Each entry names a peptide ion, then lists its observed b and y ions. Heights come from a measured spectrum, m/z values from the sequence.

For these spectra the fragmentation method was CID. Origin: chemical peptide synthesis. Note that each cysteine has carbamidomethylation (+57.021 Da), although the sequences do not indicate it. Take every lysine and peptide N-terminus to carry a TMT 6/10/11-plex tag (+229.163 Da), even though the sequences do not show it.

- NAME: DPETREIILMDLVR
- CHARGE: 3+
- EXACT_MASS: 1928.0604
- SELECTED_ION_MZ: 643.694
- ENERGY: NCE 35
m/z|intensidade|atribuição
792.9425|1.00|y13 2+
679.8948|0.82|y11 2+
771.9054|0.54|b11 2+
345.1971|0.32|b1
571.2925|0.30|b3
387.2714|0.18|y3
828.4413|0.11|b5
877.9816|0.07|b13 2+
972.5911|0.07|y8
746.4229|0.04|y6
859.5070|0.04|y7
592.3297|0.03|b8 2+
629.3710|0.03|y10 2+
633.3389|0.03|y5
714.3919|0.03|b10 2+
1101.6337|0.03|y9
414.7243|0.02|b5 2+
479.2456|0.02|b6 2+
502.2984|0.02|y4
535.7876|0.02|b7 2+
672.3402|0.02|b4
442.2499|0.01|b2
648.8717|0.01|b9 2+
$$$$

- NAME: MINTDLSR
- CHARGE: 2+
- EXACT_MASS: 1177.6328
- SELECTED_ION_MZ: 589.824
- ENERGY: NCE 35
m/z|intensidade|atribuição
804.4123|1.00|b5
375.2350|0.77|y3
818.4366|0.14|y7
917.4964|0.12|b6
361.2107|0.11|b1
474.2948|0.10|b2
1004.5284|0.09|b7
705.3526|0.08|y6
175.1190|0.06|y1
245.6346|0.04|y4 2+
689.3854|0.04|b4
262.1510|0.02|y2
490.2620|0.01|y4
$$$$

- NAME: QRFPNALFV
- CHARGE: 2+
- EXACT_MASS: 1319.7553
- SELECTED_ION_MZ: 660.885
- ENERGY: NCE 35
m/z|intensidade|atribuição
528.8112|1.00|b7 2+
602.3455|0.83|b8 2+
472.2692|0.42|b6 2+
514.3299|0.25|b2
1056.6152|0.22|b7
436.7506|0.14|b5 2+
265.1547|0.08|y2
943.5311|0.08|b6
963.5411|0.05|y8
358.2288|0.03|b1
872.4940|0.03|b5
807.4399|0.01|y7
1203.6836|0.01|b8
$$$$

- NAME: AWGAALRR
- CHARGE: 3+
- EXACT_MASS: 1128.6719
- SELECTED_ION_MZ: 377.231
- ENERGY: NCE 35
m/z|intensidade|atribuição
487.2866|1.00|b2
478.2874|0.37|b7 2+
544.3081|0.36|b3
175.1190|0.30|y1
615.3452|0.21|b4
415.2432|0.14|y7 2+
686.3823|0.10|b5
258.1743|0.09|y4 2+
444.3041|0.07|y3
515.3412|0.06|y4
293.6928|0.05|y5 2+
301.2073|0.05|b1
331.2201|0.05|y2
799.4664|0.05|b6
322.2036|0.04|y6 2+
222.6557|0.03|y3 2+
586.3784|0.01|y5
643.3998|0.01|y6
$$$$